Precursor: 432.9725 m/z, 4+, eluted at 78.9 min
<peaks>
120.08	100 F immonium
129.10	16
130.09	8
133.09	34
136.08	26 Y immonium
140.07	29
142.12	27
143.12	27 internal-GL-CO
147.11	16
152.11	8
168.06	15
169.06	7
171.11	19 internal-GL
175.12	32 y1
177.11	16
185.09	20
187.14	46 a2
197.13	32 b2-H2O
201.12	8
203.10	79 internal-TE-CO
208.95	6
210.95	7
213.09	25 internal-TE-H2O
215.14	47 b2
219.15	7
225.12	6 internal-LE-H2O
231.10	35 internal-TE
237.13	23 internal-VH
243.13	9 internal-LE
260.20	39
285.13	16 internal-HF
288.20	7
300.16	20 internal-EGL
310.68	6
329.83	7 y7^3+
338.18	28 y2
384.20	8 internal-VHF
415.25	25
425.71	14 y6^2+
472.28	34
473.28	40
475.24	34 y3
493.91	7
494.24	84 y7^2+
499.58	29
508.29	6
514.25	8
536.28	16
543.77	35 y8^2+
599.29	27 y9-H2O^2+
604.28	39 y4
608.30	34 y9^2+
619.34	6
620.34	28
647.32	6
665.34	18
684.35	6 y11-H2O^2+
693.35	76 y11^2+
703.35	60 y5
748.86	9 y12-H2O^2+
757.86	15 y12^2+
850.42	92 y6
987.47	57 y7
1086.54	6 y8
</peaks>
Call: ITEGLEVHFVEHYR (0.99)
Modifications: none; Calculated mass: 1727.8631 Da; Protein: Lon protease homolog, mitochondrial (LONP1, P36776); Location: 927-940; Taxon: Homo sapiens; Observed mass: 1727.861 Da; Residues the ladder does not order: I1-T2, G4-L5

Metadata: Sample from Homo sapiens. The sample: strain: K562; treatment: none (nuclear proteome); extract: nuclear extract, FASP digest; method: label-free, SAX fractionation; fraction: SAX pH 5. Fragmentation by HCD.